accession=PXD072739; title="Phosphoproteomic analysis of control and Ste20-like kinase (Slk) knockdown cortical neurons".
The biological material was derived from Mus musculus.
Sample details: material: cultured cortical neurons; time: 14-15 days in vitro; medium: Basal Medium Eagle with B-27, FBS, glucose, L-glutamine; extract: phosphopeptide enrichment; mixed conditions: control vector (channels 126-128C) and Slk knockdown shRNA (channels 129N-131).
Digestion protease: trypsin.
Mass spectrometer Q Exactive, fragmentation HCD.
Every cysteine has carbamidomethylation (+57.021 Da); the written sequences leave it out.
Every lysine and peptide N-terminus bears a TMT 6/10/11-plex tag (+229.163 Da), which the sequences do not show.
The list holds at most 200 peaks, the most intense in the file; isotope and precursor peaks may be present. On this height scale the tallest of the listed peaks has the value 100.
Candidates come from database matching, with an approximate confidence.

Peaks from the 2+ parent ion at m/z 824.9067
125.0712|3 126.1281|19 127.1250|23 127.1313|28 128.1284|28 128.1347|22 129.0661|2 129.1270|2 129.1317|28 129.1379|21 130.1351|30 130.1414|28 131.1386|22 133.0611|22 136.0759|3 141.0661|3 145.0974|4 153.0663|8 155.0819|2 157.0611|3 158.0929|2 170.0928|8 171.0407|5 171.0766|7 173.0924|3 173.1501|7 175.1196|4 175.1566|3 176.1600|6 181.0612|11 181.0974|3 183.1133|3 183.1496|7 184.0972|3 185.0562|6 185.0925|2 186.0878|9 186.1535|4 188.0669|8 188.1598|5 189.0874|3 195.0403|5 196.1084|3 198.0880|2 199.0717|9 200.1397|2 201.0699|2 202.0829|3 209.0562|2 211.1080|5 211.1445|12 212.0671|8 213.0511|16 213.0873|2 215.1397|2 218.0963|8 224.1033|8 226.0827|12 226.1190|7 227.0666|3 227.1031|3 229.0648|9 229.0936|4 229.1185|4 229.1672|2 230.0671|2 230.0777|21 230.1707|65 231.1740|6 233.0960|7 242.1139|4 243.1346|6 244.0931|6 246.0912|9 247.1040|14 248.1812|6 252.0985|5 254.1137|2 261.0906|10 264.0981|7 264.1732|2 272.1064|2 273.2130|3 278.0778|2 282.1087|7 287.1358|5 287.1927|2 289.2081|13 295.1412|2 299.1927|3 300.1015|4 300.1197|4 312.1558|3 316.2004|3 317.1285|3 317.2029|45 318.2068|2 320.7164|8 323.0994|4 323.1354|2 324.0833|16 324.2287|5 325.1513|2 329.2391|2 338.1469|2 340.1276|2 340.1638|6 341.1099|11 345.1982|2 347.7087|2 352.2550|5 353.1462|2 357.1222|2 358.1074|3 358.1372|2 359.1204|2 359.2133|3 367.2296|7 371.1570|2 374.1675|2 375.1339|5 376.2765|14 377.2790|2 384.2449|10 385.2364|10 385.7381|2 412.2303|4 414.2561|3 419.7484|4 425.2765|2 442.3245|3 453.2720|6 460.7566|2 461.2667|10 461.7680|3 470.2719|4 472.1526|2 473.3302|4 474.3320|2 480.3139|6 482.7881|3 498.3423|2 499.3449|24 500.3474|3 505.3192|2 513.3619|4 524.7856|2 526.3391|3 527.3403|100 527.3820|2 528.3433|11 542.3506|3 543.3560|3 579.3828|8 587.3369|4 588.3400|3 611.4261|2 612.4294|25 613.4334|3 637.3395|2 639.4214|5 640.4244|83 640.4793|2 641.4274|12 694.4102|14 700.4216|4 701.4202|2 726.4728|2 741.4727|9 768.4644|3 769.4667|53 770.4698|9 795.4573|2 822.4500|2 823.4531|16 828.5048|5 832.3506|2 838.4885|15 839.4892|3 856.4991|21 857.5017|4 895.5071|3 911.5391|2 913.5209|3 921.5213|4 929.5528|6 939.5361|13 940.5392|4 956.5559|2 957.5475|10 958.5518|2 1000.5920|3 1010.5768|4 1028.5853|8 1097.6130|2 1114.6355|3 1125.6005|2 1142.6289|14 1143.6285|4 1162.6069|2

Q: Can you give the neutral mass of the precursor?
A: 1647.799 Da, found by subtracting 1.00728 from the m/z and multiplying the difference by 2.

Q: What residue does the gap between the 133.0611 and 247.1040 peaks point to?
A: The gap comes to 114.0429. The residue that fits is asparagine (N), residue mass 114.0429.

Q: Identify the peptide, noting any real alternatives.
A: SPLIESTANMENN, probability 0.99

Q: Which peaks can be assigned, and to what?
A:
y1: 133.0611
y2: 247.1040
b1: 317.2029
b2: 414.2561
b3: 527.3403
b4: 640.4244
b5: 769.4667
b6: 856.4991
b7: 957.5475
b8: 1028.5853
b9: 1142.6289
y2-H2O: 229.0936
y2-NH3: 230.0777
y3-H2O: 358.1372
y3-NH3: 359.1204
b6-H2O: 838.4885
b7-H2O: 939.5361
b8-H2O: 1010.5768
b9-NH3: 1125.6005
a1: 289.2081
a3: 499.3449
a4: 612.4294
a5: 741.4727
a6: 828.5048
a7: 929.5528
a8: 1000.5920
a9: 1114.6355
internal TA-CO: 145.0974
internal TA-H2O: 155.0819
internal AN-CO: 158.0929
internal ST-H2O: 171.0766
internal TA: 173.0924
internal PL-CO: 183.1496
internal AN: 186.0878
internal ST: 189.0874
internal PL: 211.1445
internal IE-CO: 215.1397
internal NM-CO: 218.0963
internal EN-H2O: 226.0827
internal ME-CO: 233.0960
internal IE: 243.1346
internal EN: 244.0931
internal NM: 246.0912
internal ME: 261.0906
internal TAN: 287.1358
internal ANM: 317.1285
internal PLI: 324.2287
internal NME-H2O: 357.1222
internal STAN: 374.1675
internal NME: 375.1339
internal PLIE: 453.2720
whole tag: 230.1707
reporter ion: 126.1281
reporter ion: 127.1250
reporter ion: 127.1313
reporter ion: 128.1284
reporter ion: 128.1347
reporter ion: 129.1270
reporter ion: 129.1317
reporter ion: 129.1379
reporter ion: 130.1351
reporter ion: 130.1414
reporter ion: 131.1386
whole tag iso1: 231.1740
b1 iso1: 318.2068
a3 iso1: 500.3474
b3 iso1: 528.3433
a4 iso1: 613.4334
b4 iso1: 641.4274
b5 iso1: 770.4698
b6-H2O iso1: 839.4892
b6 iso1: 857.5017
b7-H2O iso1: 940.5392
b7 iso1: 958.5518
b9 iso1: 1143.6285

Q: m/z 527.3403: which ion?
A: m/z 527.3403 is due to b3, that is, the first 3 residues (SPL), charge 1+.

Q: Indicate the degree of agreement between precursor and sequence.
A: Against the calculated m/z of 824.9061, the error is +0.7 ppm.